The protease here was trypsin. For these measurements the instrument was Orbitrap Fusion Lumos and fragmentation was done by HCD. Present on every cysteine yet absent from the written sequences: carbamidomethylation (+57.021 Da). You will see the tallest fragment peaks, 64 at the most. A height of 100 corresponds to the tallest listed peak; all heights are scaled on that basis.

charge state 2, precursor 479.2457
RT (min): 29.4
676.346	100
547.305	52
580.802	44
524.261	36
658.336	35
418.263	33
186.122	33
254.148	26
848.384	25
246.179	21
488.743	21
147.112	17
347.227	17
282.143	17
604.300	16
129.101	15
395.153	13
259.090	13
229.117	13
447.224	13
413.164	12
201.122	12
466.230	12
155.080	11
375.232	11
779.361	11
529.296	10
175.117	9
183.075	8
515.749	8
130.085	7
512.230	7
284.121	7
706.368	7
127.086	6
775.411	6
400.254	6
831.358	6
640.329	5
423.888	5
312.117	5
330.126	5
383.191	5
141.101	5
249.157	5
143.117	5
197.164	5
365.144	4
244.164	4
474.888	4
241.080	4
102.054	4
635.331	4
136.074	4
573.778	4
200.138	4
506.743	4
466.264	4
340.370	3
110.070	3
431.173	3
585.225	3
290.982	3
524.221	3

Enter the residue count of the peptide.
A total of 9 residues.

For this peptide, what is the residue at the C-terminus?
Lysine [K].

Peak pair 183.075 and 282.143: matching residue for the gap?
The spacing of 99.068 matches valine (V), whose residue mass is 99.068.

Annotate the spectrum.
{"y1 +K": 147.112, "y2 +V": 246.179, "y3 +T": 347.227, "y4 +A": 418.263, "y5 +E": 547.305, "y6 +E": 676.346, "y7 +V": 775.411, "b2 +[Gln->pyro-Glu]-QA": 183.075, "b3 +V": 282.143, "y1-H2O": 129.101, "y1-NH3": 130.085, "y4-H2O": 400.254, "y4-NH3(2+)": 201.122, "y5-H2O": 529.296, "y6-H2O": 658.336, "a2": 155.080, "a3": 254.148, "int. VE": 229.117, "int. EE-H2O": 241.080, "int. EE": 259.090, "int. EEA-H2O": 312.117, "int. EEA": 330.126, "int. EEAT": 431.173, "imm. E": 102.054}

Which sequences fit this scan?
[Gln->pyro-Glu]-QAVEEATVK (99%)

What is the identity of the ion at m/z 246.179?
The ion observed at m/z 246.179 is y2. It represents the last 2 residues (VK), charge 1+.